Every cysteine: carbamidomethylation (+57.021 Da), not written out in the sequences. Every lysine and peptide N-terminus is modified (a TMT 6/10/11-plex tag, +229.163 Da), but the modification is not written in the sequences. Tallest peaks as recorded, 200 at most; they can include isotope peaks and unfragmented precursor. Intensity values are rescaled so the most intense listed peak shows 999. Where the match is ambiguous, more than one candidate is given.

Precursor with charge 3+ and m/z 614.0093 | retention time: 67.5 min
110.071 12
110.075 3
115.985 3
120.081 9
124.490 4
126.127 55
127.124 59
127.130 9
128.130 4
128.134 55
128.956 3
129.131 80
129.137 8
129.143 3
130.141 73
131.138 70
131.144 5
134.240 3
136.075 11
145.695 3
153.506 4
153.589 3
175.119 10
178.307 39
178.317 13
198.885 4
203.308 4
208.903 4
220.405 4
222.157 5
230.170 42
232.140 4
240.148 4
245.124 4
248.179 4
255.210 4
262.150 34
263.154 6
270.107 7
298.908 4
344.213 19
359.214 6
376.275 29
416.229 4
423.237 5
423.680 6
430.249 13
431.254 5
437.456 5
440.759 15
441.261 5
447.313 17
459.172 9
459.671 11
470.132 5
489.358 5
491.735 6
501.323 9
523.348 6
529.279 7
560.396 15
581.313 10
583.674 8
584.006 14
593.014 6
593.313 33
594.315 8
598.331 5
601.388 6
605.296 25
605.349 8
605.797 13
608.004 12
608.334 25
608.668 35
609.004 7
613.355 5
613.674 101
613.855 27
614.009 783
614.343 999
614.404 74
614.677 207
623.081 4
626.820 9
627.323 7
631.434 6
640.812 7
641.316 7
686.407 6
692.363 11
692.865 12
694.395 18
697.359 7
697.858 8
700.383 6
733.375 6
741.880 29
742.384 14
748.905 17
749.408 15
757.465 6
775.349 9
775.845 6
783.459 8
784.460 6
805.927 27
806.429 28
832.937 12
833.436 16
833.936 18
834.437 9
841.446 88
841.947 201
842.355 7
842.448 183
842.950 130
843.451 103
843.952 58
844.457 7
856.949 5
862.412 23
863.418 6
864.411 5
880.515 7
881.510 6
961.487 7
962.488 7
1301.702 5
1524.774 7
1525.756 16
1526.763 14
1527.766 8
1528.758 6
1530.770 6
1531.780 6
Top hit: STYIHEPPYFK
Match probability: 0.90
Formula: C83[13C]8H132N16[15N]2O22; Bonds covered: 8 of 10; Precursor neutral mass: 1839.006 Da
Labelled peaks:
614.34  precursor^3+ iso1
614.01  precursor^3+
614.68  precursor^3+ iso2
129.13  tag reporter
130.14  tag reporter
131.14  tag reporter
127.12  tag reporter
126.13  tag reporter
128.13  tag reporter
230.17  tag ion
608.67  precursor-NH3^3+ iso1
376.28  y1
608.33  precursor-NH3^3+
694.40  b4
440.76  y5^2+
110.07  Imm-H
608.00  precursor-H2O^3+
136.08  Imm-Y
581.31  b3
120.08  Imm-F
127.13  tag reporter
129.14  tag reporter
783.46  y4
609.00  precursor-NH3^3+ iso2
880.52  y5
529.28  b7^2+
686.41  y3
523.35  y2
784.46  y4 iso1
441.26  y5^2+ iso1
131.14  tag reporter
416.23  b5^2+
128.13  tag reporter
129.14  tag reporter

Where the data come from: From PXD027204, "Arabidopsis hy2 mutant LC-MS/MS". Species: Arabidopsis thaliana. Conditions of this sample: strain: Col-4; material: seedlings; genotype: wild type; medium: half-strength Murashige and Skoog, 1% sucrose, agar; fraction: 5. Digestion of the proteins employed trypsin. Note that the data were acquired on Orbitrap Fusion Lumos with HCD fragmentation.